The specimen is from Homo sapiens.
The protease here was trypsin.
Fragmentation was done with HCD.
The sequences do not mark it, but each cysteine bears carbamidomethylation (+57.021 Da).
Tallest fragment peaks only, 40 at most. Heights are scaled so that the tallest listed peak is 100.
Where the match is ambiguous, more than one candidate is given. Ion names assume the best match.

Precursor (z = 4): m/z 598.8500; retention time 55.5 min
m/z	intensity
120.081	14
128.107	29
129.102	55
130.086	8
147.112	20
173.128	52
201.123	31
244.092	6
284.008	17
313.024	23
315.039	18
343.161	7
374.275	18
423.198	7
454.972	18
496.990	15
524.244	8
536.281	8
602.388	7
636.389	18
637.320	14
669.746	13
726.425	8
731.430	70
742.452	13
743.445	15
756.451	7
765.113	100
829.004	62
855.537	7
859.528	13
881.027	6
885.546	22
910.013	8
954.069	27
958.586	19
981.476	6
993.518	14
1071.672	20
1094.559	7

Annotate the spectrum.
129.102	y(1)-H2O
130.086	y(1)-NH3
147.112	y(1)
173.128	a(2)
201.123	b(2)
374.275	y(3)
423.198	int GEVH
602.388	y(5)
636.389	y(17) 3+
731.430	y(20) 3+
765.113	y(21) 3+
829.004	y(15) 2+
859.528	y(7)
885.546	y(16) 2+
954.069	y(17) 2+
958.586	y(8)
1071.672	y(9)

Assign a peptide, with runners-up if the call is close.
VTGEVHIGGVMLKLVEKLDVKK
Confidence: fairly high

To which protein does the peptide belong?
Fermitin family homolog 2 (FERMT2, Q96AC1), residues 35 to 56.